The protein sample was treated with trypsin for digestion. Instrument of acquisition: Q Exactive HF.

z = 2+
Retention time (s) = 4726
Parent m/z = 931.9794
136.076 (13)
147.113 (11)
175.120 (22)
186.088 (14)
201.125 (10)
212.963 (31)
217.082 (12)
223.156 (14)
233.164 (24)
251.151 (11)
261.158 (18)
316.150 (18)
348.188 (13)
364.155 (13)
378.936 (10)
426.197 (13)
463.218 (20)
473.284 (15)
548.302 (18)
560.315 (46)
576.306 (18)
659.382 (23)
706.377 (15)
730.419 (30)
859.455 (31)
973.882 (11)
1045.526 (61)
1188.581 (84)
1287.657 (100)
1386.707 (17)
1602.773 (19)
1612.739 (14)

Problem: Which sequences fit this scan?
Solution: IFSEVVE[+14.0157]DAEAVSAVQR - high, 90%

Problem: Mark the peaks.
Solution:
  1287.66 y12
  1188.58 y11
  1045.53 y10
  560.32 y5
  859.46 y8
  730.42 y7
  233.16 a2
  659.38 y6
  175.12 y1
  463.22 FSEV internal
  1602.77 y15
  576.31 b5
  261.16 b2
  316.15 SEV internal
  1386.71 y13
  473.28 y4
  348.19 b3
  217.08 SE internal

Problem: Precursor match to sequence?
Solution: The mass error is +1.1 ppm, as the calculated m/z is 931.9784.